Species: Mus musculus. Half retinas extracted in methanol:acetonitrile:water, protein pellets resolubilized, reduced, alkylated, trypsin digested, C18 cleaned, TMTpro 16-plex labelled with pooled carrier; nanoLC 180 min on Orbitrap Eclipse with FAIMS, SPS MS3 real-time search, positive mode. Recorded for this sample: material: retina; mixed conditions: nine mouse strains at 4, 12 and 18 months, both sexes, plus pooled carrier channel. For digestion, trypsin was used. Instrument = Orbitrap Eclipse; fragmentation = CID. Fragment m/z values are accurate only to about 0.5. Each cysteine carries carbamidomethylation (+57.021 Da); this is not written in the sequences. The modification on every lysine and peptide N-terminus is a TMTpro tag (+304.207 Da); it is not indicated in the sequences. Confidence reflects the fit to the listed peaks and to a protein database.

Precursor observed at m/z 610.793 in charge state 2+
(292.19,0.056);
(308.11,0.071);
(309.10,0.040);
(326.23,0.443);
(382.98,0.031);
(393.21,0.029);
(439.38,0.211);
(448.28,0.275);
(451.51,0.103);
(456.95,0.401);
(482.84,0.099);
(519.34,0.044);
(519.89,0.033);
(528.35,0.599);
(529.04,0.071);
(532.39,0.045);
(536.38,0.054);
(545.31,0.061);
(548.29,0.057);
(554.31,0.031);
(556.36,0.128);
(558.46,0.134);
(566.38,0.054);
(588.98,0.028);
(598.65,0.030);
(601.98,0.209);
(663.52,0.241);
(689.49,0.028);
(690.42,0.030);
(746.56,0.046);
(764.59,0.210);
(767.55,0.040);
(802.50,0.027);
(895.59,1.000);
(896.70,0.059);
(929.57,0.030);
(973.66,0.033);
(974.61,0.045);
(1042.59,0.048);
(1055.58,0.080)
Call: NLMTMCF (99%)
Elemental formula: C46[13C]7H86N10[15N]2O14S3 | Calculated mass: 1219.5724 Da | Explained intensity: 53% | Bonds covered: 6 of 6 | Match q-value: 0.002 | Observed mass: 1219.571 Da | Stretches of unproven order: none
Peak identities:
  895.59 b5
  326.23 y2
  663.52 b3
  439.38 y3-H2O
  764.59 b4
  601.98 parent-H2O++
  558.46 y4
  1055.58 b6
  308.11 y2-H2O
  896.70 b5 isotope
  746.56 b4-H2O
  532.39 b2
  689.49 y5
  802.50 y6